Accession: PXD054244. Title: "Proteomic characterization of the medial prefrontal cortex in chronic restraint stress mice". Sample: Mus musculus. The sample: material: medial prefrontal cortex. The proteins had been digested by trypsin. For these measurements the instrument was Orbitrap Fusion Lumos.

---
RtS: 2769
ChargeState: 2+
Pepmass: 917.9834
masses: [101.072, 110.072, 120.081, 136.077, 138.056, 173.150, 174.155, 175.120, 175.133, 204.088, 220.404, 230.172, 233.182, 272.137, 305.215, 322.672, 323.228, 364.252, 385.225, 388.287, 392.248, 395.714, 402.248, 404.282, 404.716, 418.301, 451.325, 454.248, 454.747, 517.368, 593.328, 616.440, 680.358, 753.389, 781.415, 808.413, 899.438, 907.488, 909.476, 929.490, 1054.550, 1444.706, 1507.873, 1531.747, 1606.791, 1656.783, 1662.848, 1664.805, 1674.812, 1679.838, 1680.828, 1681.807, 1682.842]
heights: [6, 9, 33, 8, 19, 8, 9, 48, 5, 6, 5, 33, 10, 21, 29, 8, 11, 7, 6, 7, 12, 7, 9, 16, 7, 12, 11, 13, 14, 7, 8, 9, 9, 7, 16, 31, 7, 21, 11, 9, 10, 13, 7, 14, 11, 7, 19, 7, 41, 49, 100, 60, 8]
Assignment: [TMTpro]-SGGSSQVFFMTLNR (99%)
Modifications: a TMTpro tag on the N-terminus | Matched intensity: 32% | Backbone bonds with an ion: 8 of 13 | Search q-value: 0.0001 | Species: Mus musculus | Measured neutral mass: 1833.952 Da | Order not fixed by the main ion series: G2-S4, F9-T11, L12-N13
Explained peaks:
y1	175.120
immonium F	120.081
b6	808.413
cleaved tag	305.215
y2-NH3	272.137
b7	907.488
y6	781.415
b1	392.248
precursor-NH3++	909.476
b8	1054.550
b5	680.358
y3	402.248
b4	593.328
a1	364.252
y3-NH3	385.225
immonium Q	101.072